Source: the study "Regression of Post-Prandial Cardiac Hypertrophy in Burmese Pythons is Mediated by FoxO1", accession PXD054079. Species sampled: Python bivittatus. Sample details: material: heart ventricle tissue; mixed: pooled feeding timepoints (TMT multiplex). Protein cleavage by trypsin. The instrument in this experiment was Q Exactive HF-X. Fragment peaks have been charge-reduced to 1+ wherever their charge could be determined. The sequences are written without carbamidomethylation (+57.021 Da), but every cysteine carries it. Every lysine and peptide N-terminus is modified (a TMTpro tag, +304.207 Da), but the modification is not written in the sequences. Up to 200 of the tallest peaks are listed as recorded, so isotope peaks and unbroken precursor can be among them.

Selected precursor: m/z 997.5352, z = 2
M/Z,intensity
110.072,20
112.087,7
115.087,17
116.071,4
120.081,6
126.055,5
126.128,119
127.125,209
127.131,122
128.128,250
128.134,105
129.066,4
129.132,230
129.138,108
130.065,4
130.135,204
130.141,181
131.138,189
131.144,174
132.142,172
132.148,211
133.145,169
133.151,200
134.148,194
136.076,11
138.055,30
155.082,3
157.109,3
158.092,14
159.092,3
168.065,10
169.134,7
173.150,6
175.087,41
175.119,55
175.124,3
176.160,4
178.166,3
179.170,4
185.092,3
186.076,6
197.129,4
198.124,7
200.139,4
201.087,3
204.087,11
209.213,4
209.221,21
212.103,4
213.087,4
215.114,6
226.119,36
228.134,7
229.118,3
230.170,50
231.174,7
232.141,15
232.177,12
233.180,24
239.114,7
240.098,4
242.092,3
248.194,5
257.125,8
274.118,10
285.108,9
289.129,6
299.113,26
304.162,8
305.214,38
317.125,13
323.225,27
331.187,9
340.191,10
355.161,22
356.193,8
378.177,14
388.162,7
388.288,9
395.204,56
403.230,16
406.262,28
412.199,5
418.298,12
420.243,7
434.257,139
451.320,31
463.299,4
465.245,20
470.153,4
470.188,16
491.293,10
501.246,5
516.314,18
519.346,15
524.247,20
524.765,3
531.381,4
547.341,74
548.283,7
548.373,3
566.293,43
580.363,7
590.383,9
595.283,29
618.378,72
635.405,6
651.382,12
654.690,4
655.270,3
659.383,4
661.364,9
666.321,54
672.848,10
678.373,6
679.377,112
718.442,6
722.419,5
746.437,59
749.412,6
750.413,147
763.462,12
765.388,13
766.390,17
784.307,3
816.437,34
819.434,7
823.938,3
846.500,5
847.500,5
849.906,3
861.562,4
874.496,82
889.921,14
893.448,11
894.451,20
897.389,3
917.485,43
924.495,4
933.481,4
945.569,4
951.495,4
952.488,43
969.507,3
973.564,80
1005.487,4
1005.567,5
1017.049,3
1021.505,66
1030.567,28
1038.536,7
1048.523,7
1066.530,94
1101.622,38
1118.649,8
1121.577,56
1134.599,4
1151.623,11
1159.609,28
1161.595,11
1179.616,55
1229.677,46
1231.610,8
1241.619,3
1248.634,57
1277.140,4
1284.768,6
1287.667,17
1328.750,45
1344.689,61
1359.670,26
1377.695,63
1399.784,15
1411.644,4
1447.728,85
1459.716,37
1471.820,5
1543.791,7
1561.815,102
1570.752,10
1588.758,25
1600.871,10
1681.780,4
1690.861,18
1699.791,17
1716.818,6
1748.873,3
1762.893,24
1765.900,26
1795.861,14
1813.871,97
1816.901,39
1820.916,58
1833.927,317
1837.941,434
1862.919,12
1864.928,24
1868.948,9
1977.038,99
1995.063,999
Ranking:
  ELAQQVQQVAAEYGR | 99%
Mass error: +0.3 ppm; Protein match: Probable ATP-dependent RNA helicase DDX5 (DDX5, A0A9F2QZ65); Protein positions: 174-188; Order not fixed by the main ion series: none
Marked peaks: 175.119 = y1; 232.141 = y2; 395.204 = y3; 524.247 = y4; 595.283 = y5; 666.321 = y6; 765.388 = y7; 893.448 = y8; 1021.505 = y9; 1248.634 = y11; 1447.728 = y13; 434.257 = b1; 547.341 = b2; 618.378 = b3; 746.437 = b4; 874.496 = b5; 973.564 = b6; 1101.622 = b7; 1229.677 = b8; 1328.750 = b9; 1399.784 = b10; 157.109 = y1-H2O; 158.092 = y1-NH3; 215.114 = y2-NH3; 378.177 = y3-NH3; 1231.610 = y11-NH3; 1359.670 = y12-NH3; 1543.791 = y14-NH3; 406.262 = a1; 519.346 = a2; 590.383 = a3; 718.442 = a4; 846.500 = a5; 945.569 = a6; 356.193 = internal QQV; 112.087 = immonium R-NH3; 136.076 = immonium Y; 305.214 = whole tag; 126.128 = tag reporter; 127.125 = tag reporter; 127.131 = tag reporter; 128.128 = tag reporter; 128.134 = tag reporter; 129.132 = tag reporter; 129.138 = tag reporter; 130.135 = tag reporter; 130.141 = tag reporter; 131.138 = tag reporter; 131.144 = tag reporter; 132.142 = tag reporter; 132.148 = tag reporter; 133.145 = tag reporter; 133.151 = tag reporter; 134.148 = tag reporter; 847.500 = a5 isotope